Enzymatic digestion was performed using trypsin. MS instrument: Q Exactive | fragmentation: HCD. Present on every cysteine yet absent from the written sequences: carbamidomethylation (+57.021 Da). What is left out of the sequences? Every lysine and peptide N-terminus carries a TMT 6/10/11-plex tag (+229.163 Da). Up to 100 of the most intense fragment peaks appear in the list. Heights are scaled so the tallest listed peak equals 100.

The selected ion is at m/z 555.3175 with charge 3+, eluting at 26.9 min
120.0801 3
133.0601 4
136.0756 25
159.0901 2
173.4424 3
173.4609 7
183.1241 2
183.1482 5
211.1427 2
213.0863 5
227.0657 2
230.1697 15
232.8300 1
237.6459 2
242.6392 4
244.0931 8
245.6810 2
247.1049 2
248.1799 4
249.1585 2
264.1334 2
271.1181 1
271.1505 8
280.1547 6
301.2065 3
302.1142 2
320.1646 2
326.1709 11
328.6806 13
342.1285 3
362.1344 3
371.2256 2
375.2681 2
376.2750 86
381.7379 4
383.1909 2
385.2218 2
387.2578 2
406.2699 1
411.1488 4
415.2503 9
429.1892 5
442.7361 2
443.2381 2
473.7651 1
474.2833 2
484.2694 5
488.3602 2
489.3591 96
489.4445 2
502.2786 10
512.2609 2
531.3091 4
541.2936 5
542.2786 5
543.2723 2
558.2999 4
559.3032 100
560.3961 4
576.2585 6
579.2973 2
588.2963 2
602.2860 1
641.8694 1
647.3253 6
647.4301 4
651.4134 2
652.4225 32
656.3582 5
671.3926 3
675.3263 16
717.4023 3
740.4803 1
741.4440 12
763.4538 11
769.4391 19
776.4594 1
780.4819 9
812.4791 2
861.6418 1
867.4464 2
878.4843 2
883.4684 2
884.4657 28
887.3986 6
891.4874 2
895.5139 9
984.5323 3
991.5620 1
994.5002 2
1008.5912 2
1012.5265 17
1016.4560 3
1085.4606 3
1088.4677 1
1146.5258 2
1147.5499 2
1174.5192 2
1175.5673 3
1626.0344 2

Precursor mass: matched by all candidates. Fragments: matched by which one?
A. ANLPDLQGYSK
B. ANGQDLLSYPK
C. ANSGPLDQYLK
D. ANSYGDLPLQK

The peptide is ANSGPLDQYLK (C).

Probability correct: 0.99
Labelled peaks:
y1 376.2750
y2 489.3591
y3 652.4225
y4 780.4819
y5 895.5139
y6 1008.5912
b1 301.2065
b2 415.2503
b3 502.2786
b4 559.3032
b5 656.3582
b6 769.4391
b7 884.4657
b8 1012.5265
y4-NH3 763.4538
y5-NH3 878.4843
y6-NH3 991.5620
b3-H2O 484.2694
b4-H2O 541.2936
b4-NH3 542.2786
b7-NH3 867.4464
a2 387.2578
a3 474.2833
a4 531.3091
a6 741.4440
a8 984.5323
internal-PL-CO 183.1482
internal-PL 211.1427
internal-DQ 244.0931
internal-PLD 326.1709
internal-GPLD 383.1909
imm(Y) 136.0756
tag ion 230.1697